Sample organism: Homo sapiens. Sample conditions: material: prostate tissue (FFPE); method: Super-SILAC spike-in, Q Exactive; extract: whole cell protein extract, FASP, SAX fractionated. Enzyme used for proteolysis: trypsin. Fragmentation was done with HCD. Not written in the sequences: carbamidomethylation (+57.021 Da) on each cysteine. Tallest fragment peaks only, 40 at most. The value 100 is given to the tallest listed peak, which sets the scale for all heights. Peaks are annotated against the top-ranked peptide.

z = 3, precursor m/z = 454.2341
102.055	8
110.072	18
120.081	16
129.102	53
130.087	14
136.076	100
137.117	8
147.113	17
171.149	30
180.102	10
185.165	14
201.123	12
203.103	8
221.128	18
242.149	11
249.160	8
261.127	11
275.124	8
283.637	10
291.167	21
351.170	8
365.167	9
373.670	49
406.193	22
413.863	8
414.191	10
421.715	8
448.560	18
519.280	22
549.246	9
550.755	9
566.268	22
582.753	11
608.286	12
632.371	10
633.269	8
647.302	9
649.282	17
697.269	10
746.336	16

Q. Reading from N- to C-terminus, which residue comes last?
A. Lysine, symbol K.

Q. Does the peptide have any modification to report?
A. Yes, record deamidation on N9.

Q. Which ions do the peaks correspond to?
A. 147.113 is y1, 291.167 is y3, 406.193 is y4, 519.280 is y5, 566.268 is b5, 283.637 is b5^2+, 365.167 is b6^2+, 421.715 is b7^2+, 129.102 is y1-H2O, 130.087 is y1-NH3, 608.286 is y11-NH3^2+, 120.081 is b2-H2O^2+, 549.246 is b5-NH3, 275.124 is b5-NH3^2+, 448.560 is p-NH3^3+, 110.072 is immonium H, 136.076 is immonium Y

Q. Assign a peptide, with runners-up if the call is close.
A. KQGDHYILN(+0.98)GSK 0.99